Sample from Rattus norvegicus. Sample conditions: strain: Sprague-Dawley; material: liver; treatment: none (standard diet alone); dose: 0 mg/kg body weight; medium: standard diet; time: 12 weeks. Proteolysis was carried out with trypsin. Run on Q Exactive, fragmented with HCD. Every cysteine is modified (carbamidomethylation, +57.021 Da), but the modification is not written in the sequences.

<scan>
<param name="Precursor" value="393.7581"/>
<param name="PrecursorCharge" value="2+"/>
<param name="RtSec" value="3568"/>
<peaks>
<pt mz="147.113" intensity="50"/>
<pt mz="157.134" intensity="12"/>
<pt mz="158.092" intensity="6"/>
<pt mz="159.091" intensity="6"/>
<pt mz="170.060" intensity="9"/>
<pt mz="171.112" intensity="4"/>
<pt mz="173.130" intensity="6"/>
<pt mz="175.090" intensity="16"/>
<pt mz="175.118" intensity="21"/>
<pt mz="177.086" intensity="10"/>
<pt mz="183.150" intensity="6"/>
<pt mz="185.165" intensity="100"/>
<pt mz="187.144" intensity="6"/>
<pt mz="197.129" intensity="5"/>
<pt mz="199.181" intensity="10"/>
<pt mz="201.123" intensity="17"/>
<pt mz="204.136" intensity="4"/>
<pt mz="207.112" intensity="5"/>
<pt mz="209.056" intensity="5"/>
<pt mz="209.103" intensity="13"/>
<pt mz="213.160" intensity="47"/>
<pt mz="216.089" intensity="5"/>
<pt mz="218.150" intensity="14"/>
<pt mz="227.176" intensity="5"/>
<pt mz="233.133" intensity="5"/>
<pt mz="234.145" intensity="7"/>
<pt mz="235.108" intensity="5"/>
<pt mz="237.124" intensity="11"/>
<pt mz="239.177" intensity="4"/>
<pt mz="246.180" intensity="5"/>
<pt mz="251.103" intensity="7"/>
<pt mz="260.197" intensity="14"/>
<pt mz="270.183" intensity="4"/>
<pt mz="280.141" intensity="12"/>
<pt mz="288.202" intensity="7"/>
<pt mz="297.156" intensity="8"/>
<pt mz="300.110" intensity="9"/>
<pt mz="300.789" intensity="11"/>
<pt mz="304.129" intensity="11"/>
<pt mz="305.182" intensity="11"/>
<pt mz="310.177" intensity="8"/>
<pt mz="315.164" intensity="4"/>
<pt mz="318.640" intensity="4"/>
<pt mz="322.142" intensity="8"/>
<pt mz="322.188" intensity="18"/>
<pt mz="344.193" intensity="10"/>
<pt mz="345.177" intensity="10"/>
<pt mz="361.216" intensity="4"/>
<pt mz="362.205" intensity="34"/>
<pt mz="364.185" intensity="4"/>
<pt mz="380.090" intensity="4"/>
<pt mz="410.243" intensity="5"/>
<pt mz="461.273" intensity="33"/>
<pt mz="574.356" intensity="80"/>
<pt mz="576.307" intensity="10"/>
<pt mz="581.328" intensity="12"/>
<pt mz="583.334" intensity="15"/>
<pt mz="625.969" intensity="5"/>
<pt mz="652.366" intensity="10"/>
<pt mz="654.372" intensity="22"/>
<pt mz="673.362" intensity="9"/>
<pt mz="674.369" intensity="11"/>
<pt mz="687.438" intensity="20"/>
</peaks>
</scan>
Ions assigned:
y1	147.113
y2	218.150
y3	305.182
y4	362.205
y5	461.273
y6	574.356
y7	687.438
b2	213.160
y2-NH3	201.123
y4-H2O	344.193
y4-NH3	345.177
a2	185.165
int(LL-CO)	199.181
int(LL)	227.176
int(LVG)	270.183
int(VGSA)	315.164
Interpretation: VLLVGSAK (high)
Mods: none; Calculated mass: 785.5011 Da; Intensity explained: 53%; Protein: tryptophan--tRNA ligase (Wars2, F1M8H2); Position in protein: 343-350; Protein's organism: Rattus norvegicus; Observed mass: 785.502 Da